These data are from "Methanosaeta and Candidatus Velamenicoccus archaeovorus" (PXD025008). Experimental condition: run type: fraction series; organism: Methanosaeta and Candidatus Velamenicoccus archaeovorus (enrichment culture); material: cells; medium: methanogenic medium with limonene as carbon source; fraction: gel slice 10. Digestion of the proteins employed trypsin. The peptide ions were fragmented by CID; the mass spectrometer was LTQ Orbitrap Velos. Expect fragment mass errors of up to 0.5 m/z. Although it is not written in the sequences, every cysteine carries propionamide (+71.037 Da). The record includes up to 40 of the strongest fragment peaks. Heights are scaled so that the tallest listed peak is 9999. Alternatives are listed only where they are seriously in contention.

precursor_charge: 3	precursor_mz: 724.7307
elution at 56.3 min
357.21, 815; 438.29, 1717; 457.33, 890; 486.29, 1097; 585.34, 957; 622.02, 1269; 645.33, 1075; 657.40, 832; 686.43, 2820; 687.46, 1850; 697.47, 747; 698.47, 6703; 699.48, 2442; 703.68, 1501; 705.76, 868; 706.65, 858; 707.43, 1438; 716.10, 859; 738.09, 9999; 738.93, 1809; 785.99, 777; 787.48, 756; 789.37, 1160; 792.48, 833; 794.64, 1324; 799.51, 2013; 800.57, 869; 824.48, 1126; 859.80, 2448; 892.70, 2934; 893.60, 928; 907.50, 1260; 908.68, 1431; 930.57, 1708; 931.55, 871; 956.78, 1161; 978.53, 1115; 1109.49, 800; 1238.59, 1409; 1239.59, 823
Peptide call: FLKPVIPGDQM[+15.9949]MITVEPIK (prob. 0.95)
Modifications: oxidation on M11
Formula: C100H166N22O27S2
Mass error: -1.4 ppm
Share of listed intensity explained: 58%
Neutral mass: 2171.170 Da
Peak identities:
357.21	y3
486.29	y4 or b4
585.34	y5 or b5
622.02	b11^2
686.43	y6
698.47	b6
699.48	b6 13C
738.09	y13^2
794.64	y14^2 or b14^2
799.51	y7
800.57	y7 13C
892.70	y16^2
908.68	b16^2
930.57	y8
931.55	y8 13C
956.78	y17^2 or b17^2